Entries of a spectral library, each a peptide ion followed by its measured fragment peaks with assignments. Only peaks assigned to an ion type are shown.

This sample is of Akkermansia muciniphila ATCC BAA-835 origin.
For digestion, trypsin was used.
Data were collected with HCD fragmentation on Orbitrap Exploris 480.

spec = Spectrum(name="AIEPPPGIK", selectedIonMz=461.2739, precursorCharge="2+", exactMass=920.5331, mz=[102.0550, 129.1021, 147.1130, 157.1335, 185.1284, 195.1133, 215.1389, 243.1341, 252.1330, 256.1658, 304.6924, 314.1710, 317.2181, 365.2186, 414.2711, 511.3239, 608.3765, 719.4091, 737.4196], relInt=[6, 7, 4, 91, 43, 3, 3, 3, 2, 6, 12, 3, 4, 4, 26, 61, 100, 30, 18], annotation=["E immonium", "y1-H2O", "y1", "a2", "b2", "internal PP", "internal IE-CO", "internal IE", "internal PPG", "y5++", "y6++", "b3", "y3", "internal PPGI", "y4", "y5", "y6", "y7-H2O", "y7"])
Conf.: 99%